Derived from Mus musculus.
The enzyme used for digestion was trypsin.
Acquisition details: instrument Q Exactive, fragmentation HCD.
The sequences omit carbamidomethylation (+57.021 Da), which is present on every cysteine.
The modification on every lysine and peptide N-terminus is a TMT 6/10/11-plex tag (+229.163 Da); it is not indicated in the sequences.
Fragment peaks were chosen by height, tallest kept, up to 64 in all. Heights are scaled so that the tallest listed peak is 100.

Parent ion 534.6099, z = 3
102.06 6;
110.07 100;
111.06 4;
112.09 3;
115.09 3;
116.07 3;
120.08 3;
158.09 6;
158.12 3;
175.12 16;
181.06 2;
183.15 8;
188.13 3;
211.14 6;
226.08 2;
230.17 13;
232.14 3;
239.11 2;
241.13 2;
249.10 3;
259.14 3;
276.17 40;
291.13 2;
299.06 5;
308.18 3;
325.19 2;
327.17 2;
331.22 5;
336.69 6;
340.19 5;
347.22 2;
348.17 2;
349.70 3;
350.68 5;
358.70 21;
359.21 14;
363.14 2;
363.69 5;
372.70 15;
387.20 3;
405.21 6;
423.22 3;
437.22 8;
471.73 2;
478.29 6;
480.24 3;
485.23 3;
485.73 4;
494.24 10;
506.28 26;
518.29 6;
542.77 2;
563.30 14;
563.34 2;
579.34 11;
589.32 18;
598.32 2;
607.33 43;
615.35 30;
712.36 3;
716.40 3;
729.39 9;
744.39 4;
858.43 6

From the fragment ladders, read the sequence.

The precursor ion (m/z 534.6099, charge 3+) has a neutral mass of 1600.808 Da.

y ladder (C-terminus first), start = water + proton (19.018):
y1 175.12: +156.10 = R
y2 276.17: +101.05 = T
y3 405.21: +129.04 = E
y4 518.29: +113.08 = L/I
y5 615.35: +97.06 = P
y6 729.39: +114.04 = N
y7 858.43: +129.04 = E
Subtracting the last y ion from MH+: 743.39 = a gap, not read here

b ions, from the N-terminus, starting at a proton (1.007):
b1 359.21: +358.20 = E with the terminal +229.16
b2 506.28: +147.07 = F
b3 607.33: +101.05 = T
b4 744.39: +137.06 = H

Matched to EFTHENPLETR, 1600.805 Da calc. Caveat: nothing in these steps tells L from I.

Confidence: 99%
Peaks accounted for:
102.06 → imm. E
110.07 → imm. H
112.09 → imm. R-NH3
120.08 → imm. F
158.09 → y1-NH3
175.12 → y1
183.15 → internal PL-CO
211.14 → internal PL
230.17 → intact tag
239.11 → internal TH
259.14 → y2-NH3
276.17 → y2
308.18 → y5++
325.19 → internal NPL
331.22 → a1
340.19 → internal PLE
359.21 → b1
363.69 → b4-H2O++
372.70 → b4++
387.20 → y3-H2O
405.21 → y3
437.22 → b5++
478.29 → a2
485.23 → b6-H2O++
485.73 → b6-NH3++
494.24 → b6++
506.28 → b2
518.29 → y4
542.77 → b7++
579.34 → a3
589.32 → b3-H2O
598.32 → y5-NH3
607.33 → b3
615.35 → y5
712.36 → y6-NH3
716.40 → a4
729.39 → y6
744.39 → b4
858.43 → y7